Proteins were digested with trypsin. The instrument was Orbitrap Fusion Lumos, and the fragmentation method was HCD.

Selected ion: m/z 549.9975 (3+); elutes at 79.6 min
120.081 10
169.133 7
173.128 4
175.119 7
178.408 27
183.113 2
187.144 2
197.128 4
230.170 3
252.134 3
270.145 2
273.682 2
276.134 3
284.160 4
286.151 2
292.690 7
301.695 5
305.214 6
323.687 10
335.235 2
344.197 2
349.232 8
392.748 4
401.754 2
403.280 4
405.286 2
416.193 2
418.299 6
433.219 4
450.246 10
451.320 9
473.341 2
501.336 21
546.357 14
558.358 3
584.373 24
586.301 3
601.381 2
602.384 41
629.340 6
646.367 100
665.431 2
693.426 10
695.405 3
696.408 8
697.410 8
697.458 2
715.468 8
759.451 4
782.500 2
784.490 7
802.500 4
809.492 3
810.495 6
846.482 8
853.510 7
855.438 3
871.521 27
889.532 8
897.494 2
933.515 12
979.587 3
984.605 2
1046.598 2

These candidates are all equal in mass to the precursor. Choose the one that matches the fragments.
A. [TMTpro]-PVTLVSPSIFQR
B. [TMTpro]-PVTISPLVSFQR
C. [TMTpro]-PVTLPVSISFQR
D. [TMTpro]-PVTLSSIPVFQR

D, which is [TMTpro]-PVTLSSIPVFQR. How many b and y ions does each candidate match? 7 for A, 9 for B, 7 for C and 13 for D.

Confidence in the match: almost certain
What each peak is: 120.081 is imm(F) | 169.133 is int(PV-CO) | 175.119 is y(1) | 197.128 is int(PV) | 276.134 is int(FQ) | 286.151 is y(2)-NH3 | 305.214 is cleaved tag | 323.687 is y(5)++ | 344.197 is int(PVF) | 433.219 is y(3)-NH3 | 450.246 is y(3) | 473.341 is a(2) | 501.336 is b(2) | 584.373 is b(3)-H2O | 602.384 is b(3) | 629.340 is y(5)-NH3 | 646.367 is y(5) | 697.458 is b(4)-H2O | 715.468 is b(4) | 759.451 is y(6) | 784.490 is b(5)-H2O | 802.500 is b(5) | 846.482 is y(7) | 871.521 is b(6)-H2O | 889.532 is b(6) | 933.515 is y(8) | 984.605 is b(7)-H2O | 1046.598 is y(9)